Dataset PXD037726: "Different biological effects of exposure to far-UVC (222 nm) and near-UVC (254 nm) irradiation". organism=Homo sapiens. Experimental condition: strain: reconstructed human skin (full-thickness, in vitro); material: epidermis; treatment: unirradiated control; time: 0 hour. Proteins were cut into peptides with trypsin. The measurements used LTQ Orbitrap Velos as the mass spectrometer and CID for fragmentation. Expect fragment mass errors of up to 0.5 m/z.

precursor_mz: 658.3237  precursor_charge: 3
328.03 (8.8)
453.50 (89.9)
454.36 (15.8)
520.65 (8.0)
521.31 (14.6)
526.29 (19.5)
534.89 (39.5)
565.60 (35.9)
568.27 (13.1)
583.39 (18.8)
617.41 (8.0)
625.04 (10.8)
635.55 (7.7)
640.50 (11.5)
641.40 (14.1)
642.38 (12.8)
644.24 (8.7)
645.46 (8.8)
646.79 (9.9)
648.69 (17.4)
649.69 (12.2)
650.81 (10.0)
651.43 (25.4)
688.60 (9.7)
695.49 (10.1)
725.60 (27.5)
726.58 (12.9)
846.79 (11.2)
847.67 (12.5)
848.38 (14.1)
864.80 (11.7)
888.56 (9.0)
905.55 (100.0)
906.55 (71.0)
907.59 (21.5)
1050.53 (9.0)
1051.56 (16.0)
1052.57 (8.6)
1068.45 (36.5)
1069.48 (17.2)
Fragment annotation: 695.49 y6, 905.55 y8, 848.38 b8, 1068.45 b10, 583.39 b11^2, 1051.56 y9-NH3, 644.24 b7-H2O, 453.50 b9^2 or y8^2, 534.89 b10^2 or y9^2, 1050.53 y9-H2O or b10-H2O, 906.55 y8 M+1, 1052.57 y9-NH3 M+1, 1069.48 b10 M+1
Best hit: FQAGNGSWGYPIYNGTLK
Chance of being right: 60%
Precursor neutral mass: 1971.949 Da